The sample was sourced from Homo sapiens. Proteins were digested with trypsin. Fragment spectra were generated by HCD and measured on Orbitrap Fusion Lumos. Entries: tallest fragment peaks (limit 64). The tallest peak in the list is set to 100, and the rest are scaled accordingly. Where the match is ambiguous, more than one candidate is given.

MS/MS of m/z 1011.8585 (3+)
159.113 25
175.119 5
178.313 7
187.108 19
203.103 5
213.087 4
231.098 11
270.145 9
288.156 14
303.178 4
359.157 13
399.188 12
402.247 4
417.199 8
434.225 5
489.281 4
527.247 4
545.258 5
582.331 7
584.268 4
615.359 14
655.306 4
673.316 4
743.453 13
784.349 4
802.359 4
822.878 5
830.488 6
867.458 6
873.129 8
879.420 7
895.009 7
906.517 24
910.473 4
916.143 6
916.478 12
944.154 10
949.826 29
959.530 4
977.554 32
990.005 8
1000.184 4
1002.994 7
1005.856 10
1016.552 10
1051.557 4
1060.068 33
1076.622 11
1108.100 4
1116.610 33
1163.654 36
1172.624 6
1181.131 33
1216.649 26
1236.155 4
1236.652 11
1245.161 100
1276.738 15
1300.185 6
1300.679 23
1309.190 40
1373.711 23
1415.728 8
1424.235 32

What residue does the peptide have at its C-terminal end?
Arginine (R)

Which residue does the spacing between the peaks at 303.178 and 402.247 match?
The two peaks differ by 99.069; this matches valine (V), residue mass 99.068.

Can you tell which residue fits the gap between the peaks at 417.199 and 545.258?
The spacing comes out at 128.059. That corresponds to glutamine (Q), residue mass 128.059.

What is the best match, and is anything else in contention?
SVTEQGAELSNEERNLLSVAYKNVVGAR (confidence 99%)

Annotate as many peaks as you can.
159.113: a2+
175.119: y1+
187.108: b2+
203.103: TE-CO internal
213.087: TE-H2O internal
231.098: TE internal
270.145: b3-H2O+
288.156: b3+
303.178: y3+
359.157: TEQ internal
399.188: b4-H2O+
402.247: y4+
417.199: b4+
489.281: y9++
527.247: b5-H2O+
545.258: b5+
582.331: y11++
584.268: b6-H2O+
615.359: y6+
655.306: b7-H2O+
673.316: b7+
743.453: y7+
784.349: b8-H2O+
802.359: b8+
822.878: b15++
830.488: y15++
879.420: b16++
895.009: y16++
906.517: y8+
916.143: y25+++
916.478: y25+++ M+1
949.826: y26+++
959.530: y17++
977.554: y9+
1005.856: precursor-H2O+++
1016.552: y18++
1051.557: y19-NH3++
1060.068: y19++
1076.622: y10+
1108.100: y20-NH3++
1116.610: y20++
1163.654: y11+
1172.624: y21-NH3++
1181.131: y21++
1216.649: y22++
1236.155: y23-H2O++
1236.652: y23-NH3++
1245.161: y23++
1276.738: y12+
1300.185: y24-H2O++
1300.679: y24-NH3++
1309.190: y24++
1373.711: y25++
1415.728: y26-NH3++
1424.235: y26++